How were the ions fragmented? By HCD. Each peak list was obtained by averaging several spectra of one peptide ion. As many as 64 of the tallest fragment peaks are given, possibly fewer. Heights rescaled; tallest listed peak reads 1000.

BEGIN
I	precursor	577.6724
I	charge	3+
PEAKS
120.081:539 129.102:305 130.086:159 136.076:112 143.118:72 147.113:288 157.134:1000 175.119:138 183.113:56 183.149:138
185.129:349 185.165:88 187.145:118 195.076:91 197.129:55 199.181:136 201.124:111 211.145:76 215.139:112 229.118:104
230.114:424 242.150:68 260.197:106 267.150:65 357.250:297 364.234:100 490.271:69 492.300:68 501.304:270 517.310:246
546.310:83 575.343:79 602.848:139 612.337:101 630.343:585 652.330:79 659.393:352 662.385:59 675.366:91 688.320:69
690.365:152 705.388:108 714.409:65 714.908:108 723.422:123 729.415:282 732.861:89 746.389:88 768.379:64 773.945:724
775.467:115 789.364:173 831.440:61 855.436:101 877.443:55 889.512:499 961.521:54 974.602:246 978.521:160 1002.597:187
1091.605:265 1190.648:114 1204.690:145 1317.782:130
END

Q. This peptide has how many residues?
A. Its length is 16 residues.

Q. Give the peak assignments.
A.
mz,ion
129.102,y1-H2O+
130.086,y1-NH3+
147.113,y1+
157.134,a2+
183.149,internal PI-CO
185.129,b2+
187.145,internal IT-CO
197.129,internal IT-H2O
211.145,internal PI
215.139,internal IT
230.114,internal TQ
242.150,y5-H2O++
260.197,y2+
357.250,y3+
501.304,y5+
546.310,y10++
602.848,y11++
652.330,y6+
659.393,y12++
714.409,y13-H2O++
714.908,y13-NH3++
723.422,y13++
773.945,y14++
978.521,y9+
1091.605,y10+
1204.690,y11+
1317.782,y12+

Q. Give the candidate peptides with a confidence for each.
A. AITQLILNLVEGSPIK and a sodium ion in place of a proton (+21.982 Da), position not fixed by the fragments (high, 99%)

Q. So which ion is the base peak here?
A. The ion at m/z 157.134 is a2+, corresponding to the first 2 residues (AI), charge 1+, minus CO.

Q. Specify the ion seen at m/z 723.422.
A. Ion: y13++. m/z: 723.422. Corresponds to the last 13 residues (QLILNLVEGSPIK), charge 2+.

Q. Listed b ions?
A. b2.

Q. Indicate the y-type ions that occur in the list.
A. y1, y2, y3, y5, y6, y9, y10, y11, y12, y13 and y14.